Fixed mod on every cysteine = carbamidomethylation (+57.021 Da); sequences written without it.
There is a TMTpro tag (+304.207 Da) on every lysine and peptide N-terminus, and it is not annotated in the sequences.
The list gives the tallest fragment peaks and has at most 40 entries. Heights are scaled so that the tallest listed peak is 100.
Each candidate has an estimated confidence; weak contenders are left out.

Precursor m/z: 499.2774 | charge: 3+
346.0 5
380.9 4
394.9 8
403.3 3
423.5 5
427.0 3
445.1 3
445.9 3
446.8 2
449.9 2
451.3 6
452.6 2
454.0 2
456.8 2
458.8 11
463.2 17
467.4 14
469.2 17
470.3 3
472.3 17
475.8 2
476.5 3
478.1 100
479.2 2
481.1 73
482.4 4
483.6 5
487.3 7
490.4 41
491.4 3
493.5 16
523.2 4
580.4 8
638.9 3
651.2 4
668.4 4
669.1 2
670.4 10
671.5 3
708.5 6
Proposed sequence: M[Oxidation]QAHQEK
Conf.: 90%
Could also be: -
PTMs: oxidation on M1 | Calculated mass: 1494.8110 Da | Error: -0.4 ppm | Share of listed intensity explained: 9% | Bond coverage: 2 of 6 | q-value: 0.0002 | Source protein: Inositol 1,4,5-trisphosphate receptor-interacting protein (ITPRIP, Q8IWB1) | Protein's organism: Homo sapiens | Order taken from the database: M1-H4, Q5-E6
Fragment assignments: 451.3 (y1); 458.8 (b5²⁺ or y5²⁺); 493.5 (precursor-H2O³⁺); 708.5 (y3)

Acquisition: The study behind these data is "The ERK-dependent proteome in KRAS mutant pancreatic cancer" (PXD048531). The sample analysed here came from Homo sapiens. Urea lysis, reduction/alkylation, LysC/trypsin digestion, TMTpro 16-plex labelling, high-pH RP fractionation (24 proteome fractions; Fe-NTA then TiO2 phosphoenrichment), nanoLC C18 120 min on Orbitrap Fusion Lumos, SPS-MS3 for proteome, HCD MS2 for phosphoproteome. Conditions of this sample: material: cultured cells; health: pancreatic ductal adenocarcinoma (KRAS mutant); extract: total peptides (global proteome); multiplexed conditions: SCH772984 1 uM vs vehicle (DMSO), 1 h and 24 h; fraction: 16. Protease used: trypsin. Measured on Orbitrap Fusion Lumos (CID). Fragment tolerance: 0.5 m/z.